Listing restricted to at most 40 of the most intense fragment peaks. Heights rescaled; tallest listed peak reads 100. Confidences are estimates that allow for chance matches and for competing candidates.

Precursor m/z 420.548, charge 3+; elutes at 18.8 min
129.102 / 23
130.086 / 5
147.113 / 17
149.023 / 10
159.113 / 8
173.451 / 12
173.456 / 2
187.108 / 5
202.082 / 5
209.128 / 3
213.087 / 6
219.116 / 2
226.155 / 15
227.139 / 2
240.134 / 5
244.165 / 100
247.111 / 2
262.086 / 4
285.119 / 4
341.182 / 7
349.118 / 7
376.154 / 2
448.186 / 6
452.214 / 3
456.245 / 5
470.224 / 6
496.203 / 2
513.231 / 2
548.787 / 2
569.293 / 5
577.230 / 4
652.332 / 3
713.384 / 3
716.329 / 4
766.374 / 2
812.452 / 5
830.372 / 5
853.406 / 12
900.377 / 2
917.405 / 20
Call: VSNM(ox)VEKPDPK
Estimated confidence: confident, 99%
Other possibilities: n/a
Elemental formula: C53H90N14O19S
Theoretical neutral mass: 1258.6227 Da
Intensity explained: 70%
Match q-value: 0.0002
Species: Sulfurospirillum multivorans
Measured neutral mass: 1258.622 Da
Fragment annotation: y1-H2O = 129.102 | y1-NH3 = 130.086 | y1 = 147.113 | a2 = 159.113 | b2 = 187.108 | int. SN = 202.082 | int. PD = 213.087 | int. M(ox)V-CO = 219.116 | y2-H2O = 226.155 | y2-NH3 = 227.139 | y2 = 244.165 | int. M(ox)V = 247.111 | int. NM(ox) = 262.086 | y3-H2O = 341.182 | int. SNM(ox) = 349.118 | int. M(ox)VE = 376.154 | b4 = 448.186 | y4 = 456.245 | int. EKPD = 470.224 | y6 = 713.384 | y7 = 812.452

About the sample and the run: Organisms in this study: Sulfurospirillum multivorans and Sulfurospirillum cavolei NBRC 109482. Experimental condition: material: cells; extract: crude extract, short SDS gel cleanup. Proteolytic enzyme: trypsin. Peptides were fragmented with HCD and the spectra were recorded on Orbitrap Fusion.